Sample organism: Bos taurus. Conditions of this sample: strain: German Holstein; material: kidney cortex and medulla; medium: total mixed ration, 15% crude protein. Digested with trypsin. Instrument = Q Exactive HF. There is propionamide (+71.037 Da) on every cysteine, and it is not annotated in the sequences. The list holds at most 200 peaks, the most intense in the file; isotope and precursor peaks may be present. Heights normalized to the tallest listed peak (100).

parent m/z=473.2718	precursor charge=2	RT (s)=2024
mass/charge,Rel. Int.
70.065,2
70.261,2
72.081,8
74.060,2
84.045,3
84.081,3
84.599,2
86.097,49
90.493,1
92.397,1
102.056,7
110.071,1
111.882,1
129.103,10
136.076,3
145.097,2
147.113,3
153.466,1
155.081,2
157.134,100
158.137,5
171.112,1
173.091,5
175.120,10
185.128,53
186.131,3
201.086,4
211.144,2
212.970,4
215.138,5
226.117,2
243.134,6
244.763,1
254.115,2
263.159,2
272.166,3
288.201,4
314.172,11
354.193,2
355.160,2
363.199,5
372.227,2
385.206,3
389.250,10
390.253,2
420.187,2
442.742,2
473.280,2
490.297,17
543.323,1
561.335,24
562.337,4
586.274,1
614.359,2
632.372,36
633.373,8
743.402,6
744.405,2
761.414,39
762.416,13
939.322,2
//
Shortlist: {"ALEAATTLR": "99%"}
Modifications: none; Explained intensity: 86%; Backbone bonds with an ion: 7 of 8; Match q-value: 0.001; Species: Bos taurus
Peak identities: 175.12 y1; 288.20 y2; 389.25 y3; 490.30 y4; 561.34 y5; 632.37 y6; 761.41 y7; 185.13 b2; 314.17 b3; 385.21 b4; 372.23 y3-NH3; 543.32 y5-H2O; 272.17 y5-H2O++; 614.36 y6-H2O; 743.40 y7-H2O; 157.13 a2; 145.10 internal AT-CO; 155.08 internal AT-H2O; 173.09 internal AT; 201.09 internal EA; 215.14 internal TL; 243.13 internal LE; 74.06 imm. T; 84.05 imm. E-H2O; 86.10 imm. L/I; 102.06 imm. E; 158.14 a2 M+1; 186.13 b2 M+1; 390.25 y3 M+1; 562.34 y5 M+1; 633.37 y6 M+1; 744.41 y7-H2O M+1; 762.42 y7 M+1